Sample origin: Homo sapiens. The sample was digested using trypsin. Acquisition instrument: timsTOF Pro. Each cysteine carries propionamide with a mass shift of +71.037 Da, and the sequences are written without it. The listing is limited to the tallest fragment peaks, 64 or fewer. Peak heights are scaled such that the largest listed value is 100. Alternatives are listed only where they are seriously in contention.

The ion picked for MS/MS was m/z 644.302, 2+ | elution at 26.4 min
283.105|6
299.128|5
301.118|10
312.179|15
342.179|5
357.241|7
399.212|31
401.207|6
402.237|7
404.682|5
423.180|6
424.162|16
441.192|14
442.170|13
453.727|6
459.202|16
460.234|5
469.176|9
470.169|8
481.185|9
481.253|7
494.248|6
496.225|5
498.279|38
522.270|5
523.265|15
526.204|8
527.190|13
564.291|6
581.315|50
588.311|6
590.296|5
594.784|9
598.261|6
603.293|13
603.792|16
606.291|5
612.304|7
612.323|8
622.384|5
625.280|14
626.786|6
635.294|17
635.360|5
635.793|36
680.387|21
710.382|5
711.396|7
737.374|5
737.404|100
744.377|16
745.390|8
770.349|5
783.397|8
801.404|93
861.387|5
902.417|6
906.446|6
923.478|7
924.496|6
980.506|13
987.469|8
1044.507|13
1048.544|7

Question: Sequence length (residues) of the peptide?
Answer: Its length is 11 residues.

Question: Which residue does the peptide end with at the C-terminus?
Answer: Arginine [R].

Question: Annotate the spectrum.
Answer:
737.404: y7-CH4SO
801.404: y7
581.315: y5-CH4SO
498.279: y4
635.793: parent-NH3 2+
399.212: y3
680.387: y6-CH4SO
635.294: parent-H2O 2+
744.377: y6
312.179: y2
625.280: b6-H2O
980.506: y9-CH4SO
1044.507: y9
527.190: b5-NH3
301.118: b3
469.176: b4-H2O
470.169: b4-NH3
783.397: y7-H2O
526.204: b5-H2O
987.469: y8
612.304: parent-CH4SO 2+
481.253: y4-NH3
283.105: b3-H2O
401.207: y7 2+
494.248: y8 2+

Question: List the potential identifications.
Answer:
1. ENGWGVM(+15.99)VSHR	secure, 99%

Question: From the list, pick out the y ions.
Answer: y2, y3, y4, y6, y7, y8 and y9.

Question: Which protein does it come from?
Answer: Gamma-enolase (ENO2, P09104), residues 362 to 372.

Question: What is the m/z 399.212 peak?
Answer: m/z 399.212, ion y3, the last 3 residues (SHR), charge 1+.